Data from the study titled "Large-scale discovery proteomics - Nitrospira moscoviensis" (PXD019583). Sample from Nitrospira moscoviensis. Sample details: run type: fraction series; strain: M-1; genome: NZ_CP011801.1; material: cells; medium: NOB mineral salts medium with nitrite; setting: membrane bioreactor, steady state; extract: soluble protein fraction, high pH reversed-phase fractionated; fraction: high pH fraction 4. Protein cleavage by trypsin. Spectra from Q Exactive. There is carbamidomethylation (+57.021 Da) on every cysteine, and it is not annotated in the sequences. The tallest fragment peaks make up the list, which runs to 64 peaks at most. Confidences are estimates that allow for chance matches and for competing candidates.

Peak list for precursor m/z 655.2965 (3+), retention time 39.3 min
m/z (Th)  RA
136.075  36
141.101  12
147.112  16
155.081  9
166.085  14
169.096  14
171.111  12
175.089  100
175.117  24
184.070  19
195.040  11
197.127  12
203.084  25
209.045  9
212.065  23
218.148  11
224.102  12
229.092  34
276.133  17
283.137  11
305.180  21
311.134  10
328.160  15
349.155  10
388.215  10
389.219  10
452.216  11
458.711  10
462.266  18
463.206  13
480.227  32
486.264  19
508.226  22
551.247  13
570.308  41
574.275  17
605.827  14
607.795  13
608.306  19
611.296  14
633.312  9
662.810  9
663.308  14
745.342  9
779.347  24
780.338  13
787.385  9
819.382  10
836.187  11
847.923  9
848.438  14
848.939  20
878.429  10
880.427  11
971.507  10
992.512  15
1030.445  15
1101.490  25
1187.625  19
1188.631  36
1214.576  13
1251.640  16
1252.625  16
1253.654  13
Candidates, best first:
#1 NNVM(+15.99)FQIANHSDDSTVR 99%
Modifications: oxidation on M4; Chemical formula: C80H126N26O30S; Calculated monoisotopic mass: 1962.8854 Da; Mass error: -9.0 ppm; Backbone bonds with an ion: 10 of 16; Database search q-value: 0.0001; Taxon: Nitrospira moscoviensis; Residues whose order the peaks leave open: F5-Q6, S11-D13, S14-V16
Peak annotations:
y1	175.117
b2-NH3	212.065
b2	229.092
b3-NH3	311.134
b3	328.160
internal-FQI	389.219
y8++	458.711
y4	462.266
y10++	551.247
y11++	607.795
y12-H2O++	662.810
y12-NH3++	663.308
y13++	745.342
y7	779.347
y9	1030.445
y10	1101.490
y11	1214.576
Apparently also in the isolation window: AMGGQQHPVLGNYGVM(+15.99)SAK [z=3] - y1 147.112, b2 203.084, y2 218.148, y3 305.180, y4 452.216, y6 608.306, y12 1251.640